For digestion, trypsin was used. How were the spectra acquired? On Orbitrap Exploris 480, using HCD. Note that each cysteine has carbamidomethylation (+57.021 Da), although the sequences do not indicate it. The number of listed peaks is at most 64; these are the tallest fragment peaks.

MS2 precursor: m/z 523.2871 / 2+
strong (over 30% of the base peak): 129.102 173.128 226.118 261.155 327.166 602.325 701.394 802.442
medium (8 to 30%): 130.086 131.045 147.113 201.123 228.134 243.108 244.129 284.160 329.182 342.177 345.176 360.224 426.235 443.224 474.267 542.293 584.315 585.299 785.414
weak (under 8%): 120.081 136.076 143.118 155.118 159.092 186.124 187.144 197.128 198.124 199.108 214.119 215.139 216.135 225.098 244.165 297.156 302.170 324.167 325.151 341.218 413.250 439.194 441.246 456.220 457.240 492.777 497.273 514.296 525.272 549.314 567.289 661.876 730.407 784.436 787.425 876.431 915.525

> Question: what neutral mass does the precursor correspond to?
Mass (neutral) 1044.560 Da, computed as (m/z − 1.00728) × 2.

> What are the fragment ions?
129.102: y1-H2O, 130.086: y1-NH3, 131.045: b1, 147.113: y1, 173.128: internal-TV-CO, 186.124: internal-NV-CO, 187.144: internal-IT-CO, 197.128: internal-IT-H2O, 201.123: internal-TV, 214.119: internal-NV, 215.139: internal-IT, 216.135: a2, 226.118: b2-H2O, 228.134: internal-VQ, 243.108: internal-QN, 244.129: b2, 261.155: y2, 327.166: b3-H2O, 329.182: internal-TVQ, 342.177: internal-VQN, 345.176: b3, 360.224: y3, 426.235: b4-H2O, 441.246: internal-VQNV, 443.224: internal-TVQN, 456.220: internal-QNVN, 457.240: y4-NH3, 474.267: y4, 585.299: y5-NH3, 602.325: y5, 701.394: y6, 784.436: y7-H2O, 785.414: b7, 802.442: y7, 915.525: y8

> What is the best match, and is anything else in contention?
(carb)-SITVQNVNK
Estimated confidence: probable, 90%

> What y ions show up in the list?
y1, y2, y3, y4, y5, y6, y7 and y8.